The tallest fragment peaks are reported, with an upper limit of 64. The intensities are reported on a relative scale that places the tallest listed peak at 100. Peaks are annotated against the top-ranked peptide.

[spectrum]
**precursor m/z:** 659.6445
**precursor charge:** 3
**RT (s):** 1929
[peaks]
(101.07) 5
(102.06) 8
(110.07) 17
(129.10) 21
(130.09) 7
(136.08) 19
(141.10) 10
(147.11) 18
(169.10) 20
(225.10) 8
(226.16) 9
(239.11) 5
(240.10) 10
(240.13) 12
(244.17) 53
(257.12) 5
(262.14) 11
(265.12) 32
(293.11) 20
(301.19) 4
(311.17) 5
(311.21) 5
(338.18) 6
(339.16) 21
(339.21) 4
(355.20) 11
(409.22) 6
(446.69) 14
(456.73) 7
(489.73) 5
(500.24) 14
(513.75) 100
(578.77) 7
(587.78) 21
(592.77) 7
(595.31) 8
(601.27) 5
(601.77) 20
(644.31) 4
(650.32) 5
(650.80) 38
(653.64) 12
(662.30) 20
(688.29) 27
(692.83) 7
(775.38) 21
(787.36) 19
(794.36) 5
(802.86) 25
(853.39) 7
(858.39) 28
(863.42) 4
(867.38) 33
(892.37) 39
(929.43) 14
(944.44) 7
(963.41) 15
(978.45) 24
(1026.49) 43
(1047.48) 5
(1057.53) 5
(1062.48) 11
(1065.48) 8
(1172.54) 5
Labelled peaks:
| m/z | ion |
|---|---|
| 147.11 | y1 |
| 244.17 | y2 |
| 662.30 | y6 |
| 775.38 | y7 |
| 456.73 | y8^2+ |
| 500.24 | y9^2+ |
| 595.31 | b5 |
| 863.42 | b7 |
| 978.45 | b8 |
| 489.73 | b8^2+ |
| 1065.48 | b9 |
| 601.77 | b10^2+ |
| 802.86 | b14^2+ |
| 867.38 | b15^2+ |
| 129.10 | y1-18 |
| 130.09 | y1-17 |
| 226.16 | y2-18 |
| 355.20 | y3-18 |
| 1047.48 | b9-18 |
| 592.77 | b10-18^2+ |
| 692.83 | b12-18^2+ |
| 653.64 | p-18^3+ |
| 338.18 | SHL internal |
| 101.07 | immonium Q |
| 102.06 | immonium E |
| 110.07 | immonium H |
Likeliest peptide: [Gln->pyro-Glu]-QVEVRMHDSHLSSDEPK
Chance of being right: 99%
Chemical formula: C82H129N25O30S; Theoretical neutral mass: 1975.9058 Da; Error: +3.0 ppm; Explained intensity: 38%; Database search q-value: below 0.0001; Protein: Excitatory amino acid transporter 2 (Slc1a2, P43006); Position in protein: 13-29; Order not shown by the fragments: Q1-R5, M6-H7, S12-D14

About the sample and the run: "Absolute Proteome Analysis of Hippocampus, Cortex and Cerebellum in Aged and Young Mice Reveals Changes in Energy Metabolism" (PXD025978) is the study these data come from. The biological source of the sample is Mus musculus. Recorded for this sample: strain: C57BL/10J; extract: SDS lysate, MED FASP LysC and trypsin digest. The peptides result from digestion with trypsin. Spectra were recorded on Q Exactive HF using HCD fragmentation.